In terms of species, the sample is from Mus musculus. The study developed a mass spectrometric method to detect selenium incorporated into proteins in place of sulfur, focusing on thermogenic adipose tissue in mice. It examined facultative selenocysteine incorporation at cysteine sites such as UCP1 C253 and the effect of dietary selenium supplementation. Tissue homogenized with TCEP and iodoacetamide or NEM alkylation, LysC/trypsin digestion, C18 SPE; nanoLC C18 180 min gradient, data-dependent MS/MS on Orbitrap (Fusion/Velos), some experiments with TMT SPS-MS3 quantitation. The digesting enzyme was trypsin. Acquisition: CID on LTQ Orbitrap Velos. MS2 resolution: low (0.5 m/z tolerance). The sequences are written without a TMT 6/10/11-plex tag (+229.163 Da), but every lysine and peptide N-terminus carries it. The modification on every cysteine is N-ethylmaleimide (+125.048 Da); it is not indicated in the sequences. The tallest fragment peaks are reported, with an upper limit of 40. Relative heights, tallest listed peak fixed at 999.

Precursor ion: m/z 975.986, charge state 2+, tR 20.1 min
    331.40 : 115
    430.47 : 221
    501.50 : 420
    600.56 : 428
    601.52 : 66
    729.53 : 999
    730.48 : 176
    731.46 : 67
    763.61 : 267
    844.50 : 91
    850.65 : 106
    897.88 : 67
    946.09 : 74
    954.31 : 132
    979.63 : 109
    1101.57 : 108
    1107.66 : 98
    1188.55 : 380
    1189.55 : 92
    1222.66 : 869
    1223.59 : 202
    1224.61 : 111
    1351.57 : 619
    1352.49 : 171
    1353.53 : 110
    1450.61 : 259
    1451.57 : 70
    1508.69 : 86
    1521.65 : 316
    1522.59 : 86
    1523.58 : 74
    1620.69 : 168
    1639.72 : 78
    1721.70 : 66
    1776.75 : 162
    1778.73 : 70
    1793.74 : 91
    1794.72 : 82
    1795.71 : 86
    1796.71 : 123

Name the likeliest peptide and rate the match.
TVAVYSEQDTGQMHR
Estimated confidence: confident, 99%
Other contenders: none

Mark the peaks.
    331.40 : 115 b1
    430.47 : 221 b2
    501.50 : 420 b3
    600.56 : 428 b4
    601.52 : 66 b4 M+1
    729.53 : 999 y6
    730.48 : 176 y6 M+1
    731.46 : 67 ?
    763.61 : 267 b5
    844.50 : 91 y7
    850.65 : 106 b6
    897.88 : 67 ?
    946.09 : 74 ?
    954.31 : 132 ?
    979.63 : 109 b7
    1101.57 : 108 y9
    1107.66 : 98 b8
    1188.55 : 380 y10
    1189.55 : 92 y10 M+1
    1222.66 : 869 b9
    1223.59 : 202 b9 M+1
    1224.61 : 111 ?
    1351.57 : 619 y11
    1352.49 : 171 y11 M+1
    1353.53 : 110 ?
    1450.61 : 259 y12
    1451.57 : 70 y12 M+1
    1508.69 : 86 b12
    1521.65 : 316 y13
    1522.59 : 86 y13 M+1
    1523.58 : 74 ?
    1620.69 : 168 y14
    1639.72 : 78 b13
    1721.70 : 66 ?
    1776.75 : 162 b14
    1778.73 : 70 ?
    1793.74 : 91 ?
    1794.72 : 82 ?
    1795.71 : 86 ?
    1796.71 : 123 ?

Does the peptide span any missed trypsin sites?
No missed cleavages.

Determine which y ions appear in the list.
y6, y7, y9, y10, y11, y12, y13 and y14.